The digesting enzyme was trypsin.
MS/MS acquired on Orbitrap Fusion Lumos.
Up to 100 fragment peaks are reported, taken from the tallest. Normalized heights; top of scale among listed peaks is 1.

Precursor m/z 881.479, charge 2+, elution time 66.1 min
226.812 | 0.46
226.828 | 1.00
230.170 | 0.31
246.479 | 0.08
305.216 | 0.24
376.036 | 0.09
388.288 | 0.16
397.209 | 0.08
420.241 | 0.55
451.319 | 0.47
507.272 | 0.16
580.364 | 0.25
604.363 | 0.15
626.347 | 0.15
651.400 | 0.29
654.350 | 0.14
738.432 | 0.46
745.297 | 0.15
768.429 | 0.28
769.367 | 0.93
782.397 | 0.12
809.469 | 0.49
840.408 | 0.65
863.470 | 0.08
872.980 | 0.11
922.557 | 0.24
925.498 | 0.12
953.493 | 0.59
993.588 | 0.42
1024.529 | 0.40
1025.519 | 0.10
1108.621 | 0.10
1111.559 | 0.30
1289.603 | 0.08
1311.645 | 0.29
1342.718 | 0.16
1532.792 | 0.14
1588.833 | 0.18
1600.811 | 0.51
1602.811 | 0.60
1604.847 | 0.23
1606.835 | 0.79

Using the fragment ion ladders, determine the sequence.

Neutral precursor mass: 1760.943 Da, from m/z 881.479 at charge 2+.

y-ion series, C-terminus onward, starting at 19.018 (water plus a proton):
y1 451.319: +432.301 = K(+304.21)
y2 580.364: +129.045 = E
y3 651.400: +71.036 = A
y4 738.432: +87.032 = S
y5 809.469: +71.037 = A
y6 922.557: +113.088 = L/I
y7 993.588: +71.031 = A
y8 1108.621: +115.033 = D
y10 1342.718: +234.097 = a gap that could be A + Y, or F + S, or H + P
Gap from the last y ion to MH+: 419.23 = D with the terminal +304.21

b-ion series, N-terminus onward, starting at 1.007 (a proton):
b1 420.241: +419.234 = D with the terminal +304.21
b2 507.272: +87.031 = S
b3 654.350: +147.078 = F
b4 769.367: +115.017 = D
b5 840.408: +71.041 = A
b6 953.493: +113.085 = L/I
b7 1024.529: +71.036 = A
b8 1111.559: +87.030 = S
b10 1311.645: +200.086 = a gap that could be A + E
What is left from the last b ion to MH+ less water: 432.30 = K(+304.21)

Matched to (tmtpro)-DSFDALASAEK(tmtpro), 1760.944 Da calc. The steps do not tell L from I, so the letters chosen there are not shown by the ladders.

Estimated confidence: 0.99
Assigned peaks:
  305.216 whole tag
  420.241 b_1
  451.319 y_1
  507.272 b_2
  580.364 y_2
  626.347 a_3
  651.400 y_3
  654.350 b_3
  738.432 y_4
  769.367 b_4
  809.469 y_5
  840.408 b_5
  872.980 parent-NH3++
  922.557 y_6
  925.498 a_6
  953.493 b_6
  993.588 y_7
  1024.529 b_7
  1108.621 y_8
  1111.559 b_8
  1311.645 b_10
  1342.718 y_10